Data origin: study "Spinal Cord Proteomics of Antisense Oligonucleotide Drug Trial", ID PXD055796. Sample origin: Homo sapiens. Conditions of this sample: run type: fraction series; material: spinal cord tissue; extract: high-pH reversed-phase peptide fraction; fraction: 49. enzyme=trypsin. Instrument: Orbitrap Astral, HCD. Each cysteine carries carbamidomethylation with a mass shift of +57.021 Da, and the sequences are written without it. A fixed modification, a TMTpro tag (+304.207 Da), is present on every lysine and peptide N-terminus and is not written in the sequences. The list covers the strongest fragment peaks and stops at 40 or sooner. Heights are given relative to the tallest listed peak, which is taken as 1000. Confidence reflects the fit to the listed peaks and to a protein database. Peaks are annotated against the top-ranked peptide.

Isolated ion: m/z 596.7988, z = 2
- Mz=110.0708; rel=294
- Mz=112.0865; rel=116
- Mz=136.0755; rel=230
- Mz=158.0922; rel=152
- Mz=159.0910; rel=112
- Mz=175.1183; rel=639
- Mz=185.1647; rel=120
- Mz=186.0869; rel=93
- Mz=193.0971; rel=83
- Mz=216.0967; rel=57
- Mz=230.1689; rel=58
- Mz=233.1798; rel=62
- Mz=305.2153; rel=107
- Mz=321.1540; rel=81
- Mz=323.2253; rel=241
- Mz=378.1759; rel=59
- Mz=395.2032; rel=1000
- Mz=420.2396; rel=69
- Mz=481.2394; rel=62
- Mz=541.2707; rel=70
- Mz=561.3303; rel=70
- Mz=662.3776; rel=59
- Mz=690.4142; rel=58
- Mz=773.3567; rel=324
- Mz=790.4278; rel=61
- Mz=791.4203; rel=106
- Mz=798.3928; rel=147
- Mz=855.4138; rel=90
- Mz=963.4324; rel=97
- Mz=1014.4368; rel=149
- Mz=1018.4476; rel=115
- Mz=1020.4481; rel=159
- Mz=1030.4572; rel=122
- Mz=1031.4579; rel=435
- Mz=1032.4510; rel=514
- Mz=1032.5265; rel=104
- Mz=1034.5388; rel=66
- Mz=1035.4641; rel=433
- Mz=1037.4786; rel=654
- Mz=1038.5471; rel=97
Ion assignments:
mz,ion
175.12,y(1) +R
395.20,y(3) +GY
798.39,b(5)
855.41,b(6) +G
158.09,y(1)-17
321.15,y(2)-17
378.18,y(3)-17
112.09,imm. R-17
136.08,imm. Y
305.22,whole tag
Best match: GTYGDGYR [90%]
Chemical formula: C46[13C]7H78N12[15N]2O17; Mass error: -1.2 ppm; Intensity explained: 35%; Backbone bonds with an ion: 3 of 7; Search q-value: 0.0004; Protein: ATP-binding cassette sub-family A member 2 (ABCA2, Q9BZC7); Taxon: Homo sapiens; Order not fixed by the main ion series: G1-D5